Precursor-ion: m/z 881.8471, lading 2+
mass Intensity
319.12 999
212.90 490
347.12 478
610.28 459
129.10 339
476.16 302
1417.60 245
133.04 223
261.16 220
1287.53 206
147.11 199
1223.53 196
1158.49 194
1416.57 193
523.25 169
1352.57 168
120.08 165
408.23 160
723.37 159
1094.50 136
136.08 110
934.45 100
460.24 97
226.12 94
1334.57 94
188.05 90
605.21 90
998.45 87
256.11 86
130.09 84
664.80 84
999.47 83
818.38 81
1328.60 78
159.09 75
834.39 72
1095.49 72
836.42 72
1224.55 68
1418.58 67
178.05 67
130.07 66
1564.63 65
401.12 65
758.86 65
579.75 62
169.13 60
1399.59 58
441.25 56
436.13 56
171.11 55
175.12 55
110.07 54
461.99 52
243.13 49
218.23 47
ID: C[Carbamidomethyl]WEEC[Carbamidomethyl]M[Oxidation]QLSDFNK (secure, 99%)
Monoisotopic mass: 1761.6797 Da | Explained intensity: 62% | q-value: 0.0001 | Protein: Xanthine dehydrogenase/oxidase (xdh, E7F022) | Location: 989-1001 | Protein's organism: Danio rerio | Observed mass: 1761.680 Da | Order taken from the database: C1-W2, M6-Q7
Marked peaks: 120.08 -> F immonium; 129.10 -> y1-H2O; 130.09 -> y1-NH3; 133.04 -> a1; 147.11 -> y1; 159.09 -> W immonium; 261.16 -> y2; 319.12 -> a2; 347.12 -> b2; 408.23 -> y3; 436.13 -> C[Carbamidomethyl]M[Oxidation]Q internal; 476.16 -> b3; 523.25 -> y4; 579.75 -> y9^2; 605.21 -> b4; 610.28 -> y5; 723.37 -> y6; 834.39 -> y7-NH3; 998.45 -> y8; 1094.50 -> y9-CH4SO; 1158.49 -> y9; 1287.53 -> y10; 1416.57 -> y11

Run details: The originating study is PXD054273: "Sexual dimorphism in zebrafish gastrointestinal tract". Derived from Danio rerio. Sample conditions: material: gastrointestinal tract. Proteins were digested with trypsin. Fragmentation: HCD; instrument: Q Exactive HF.